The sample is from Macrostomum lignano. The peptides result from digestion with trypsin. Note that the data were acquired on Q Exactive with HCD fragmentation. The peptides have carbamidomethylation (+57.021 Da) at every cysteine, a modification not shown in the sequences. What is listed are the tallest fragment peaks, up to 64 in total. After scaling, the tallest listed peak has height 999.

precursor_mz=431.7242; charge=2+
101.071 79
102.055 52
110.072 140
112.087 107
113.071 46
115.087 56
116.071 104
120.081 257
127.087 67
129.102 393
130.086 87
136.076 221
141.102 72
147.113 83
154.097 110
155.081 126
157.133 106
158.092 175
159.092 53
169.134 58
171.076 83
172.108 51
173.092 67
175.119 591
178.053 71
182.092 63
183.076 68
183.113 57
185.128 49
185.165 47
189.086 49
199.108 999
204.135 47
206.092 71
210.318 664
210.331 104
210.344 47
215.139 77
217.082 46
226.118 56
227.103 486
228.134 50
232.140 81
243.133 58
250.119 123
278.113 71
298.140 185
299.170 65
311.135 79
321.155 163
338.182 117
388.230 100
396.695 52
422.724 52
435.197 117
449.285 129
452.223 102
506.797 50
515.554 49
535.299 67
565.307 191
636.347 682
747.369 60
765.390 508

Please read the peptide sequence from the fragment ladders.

The 2+ precursor ion, m/z 431.7242, has neutral mass 861.434 Da.

The y series goes from the C-terminus, and its starting value is water plus a proton (19.018):
y1 175.119: +156.101 = R
y2 338.182: +163.063 = Y
y3 452.223: +114.041 = N
y4 565.307: +113.084 = L/I
y5 636.347: +71.040 = A
y6 765.390: +129.043 = E
Taking the last y ion from MH+ leaves 97.05 = P

Stepping through the b ions from the N-terminus, beginning from a proton (1.007):
b2 227.103: +226.096 = a mass that would fit E + P
b3 298.140: +71.037 = A

This spectrum was matched to PEALNYR, which has a computed mass of 861.434 Da. Caveat: nothing in these steps tells L from I.

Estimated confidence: near certain
Fragment ions: a2 = 199.108, y5 = 636.347, y1 = 175.119, y6 = 765.390, b2 = 227.103, immonium Y = 136.076, y4 = 565.307, b3 = 298.140, y1-17 = 158.092, y2-17 = 321.155, int(NY-28) = 250.119, y3-17 = 435.197, y2 = 338.182, immonium R-17 = 112.087, int(AL-28) = 157.133, y3 = 452.223, int(NY) = 278.113, int(ALN) = 299.170, immonium E = 102.055, p-18^2 = 422.724, int(LN) = 228.134, int(AL) = 185.128